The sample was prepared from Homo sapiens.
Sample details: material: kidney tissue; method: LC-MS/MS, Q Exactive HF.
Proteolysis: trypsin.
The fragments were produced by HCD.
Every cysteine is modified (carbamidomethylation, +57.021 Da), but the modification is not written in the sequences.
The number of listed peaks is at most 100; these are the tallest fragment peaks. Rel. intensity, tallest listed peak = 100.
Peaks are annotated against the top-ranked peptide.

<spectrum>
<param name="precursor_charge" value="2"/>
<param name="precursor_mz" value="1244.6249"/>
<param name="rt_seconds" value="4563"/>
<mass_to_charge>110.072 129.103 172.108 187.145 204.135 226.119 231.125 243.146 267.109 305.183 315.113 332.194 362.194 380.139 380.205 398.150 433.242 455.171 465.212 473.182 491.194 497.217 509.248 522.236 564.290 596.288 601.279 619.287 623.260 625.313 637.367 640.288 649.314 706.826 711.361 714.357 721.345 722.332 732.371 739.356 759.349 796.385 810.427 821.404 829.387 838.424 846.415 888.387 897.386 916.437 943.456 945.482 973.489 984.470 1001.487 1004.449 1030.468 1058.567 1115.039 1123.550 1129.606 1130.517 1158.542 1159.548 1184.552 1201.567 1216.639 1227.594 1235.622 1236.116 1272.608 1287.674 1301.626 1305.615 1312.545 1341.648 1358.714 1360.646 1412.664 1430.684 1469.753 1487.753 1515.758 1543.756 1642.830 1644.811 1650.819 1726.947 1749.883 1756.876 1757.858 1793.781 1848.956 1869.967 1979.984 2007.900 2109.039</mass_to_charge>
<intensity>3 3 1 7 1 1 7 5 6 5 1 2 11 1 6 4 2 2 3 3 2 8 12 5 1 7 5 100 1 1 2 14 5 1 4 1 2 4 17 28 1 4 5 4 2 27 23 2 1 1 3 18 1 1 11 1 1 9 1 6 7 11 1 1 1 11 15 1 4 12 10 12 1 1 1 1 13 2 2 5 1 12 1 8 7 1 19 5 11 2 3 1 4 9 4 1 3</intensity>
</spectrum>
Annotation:
y3 305.183
y4 465.212
y5 522.236
y6 619.287
y7 732.371
y8 846.415
y9 945.482
y10 1058.567
y11 1129.606
y12 1216.639
y13 1287.674
y14 1358.714
y15 1487.753
y16 1650.819
y17 1749.883
y18 1848.956
y19 1979.984
y20 2109.039
y21²⁺ 1123.550
b2 243.146
b3 380.205
b4 509.248
b5 640.288
b6 739.356
b7 838.424
b8 1001.487
b10 1201.567
b11 1272.608
b13 1430.684
b14 1543.756
b15 1642.830
b16 1756.876
b17 1869.967
y1-H2O 129.103
y6-H2O 601.279
y7-H2O 714.357
y8-NH3 829.387
y15-H2O 1469.753
y21-NH3²⁺ 1115.039
b2-NH3 226.119
b3-H2O 362.194
b5-NH3 623.260
b6-H2O 721.345
b6-NH3 722.332
b7-NH3 821.404
b8-NH3 984.470
b10-NH3 1184.552
b13-H2O 1412.664
a6 711.361
a7 810.427
a8 973.489
a14 1515.758
parent-H2O²⁺ 1235.622
parent-NH3²⁺ 1236.116
internal HE 267.109
internal PGC 315.113
internal HEM-H2O 380.139
internal HEM 398.150
internal PGCSA 473.182
internal HEMV 497.217
immonium H 110.072
Peptide: NKHEMVVYEAASAIVNLPGCSAK - 0.99
Modifications: only the fixed ones | Calculated monoisotopic mass: 2487.2250 Da | Mass error: +4.1 ppm | Intensity explained: 86% | Protein match: Coatomer subunit gamma-1 (COPG1, Q9Y678) | Location: 261-283 | Taxon: Homo sapiens | Observed mass: 2487.235 Da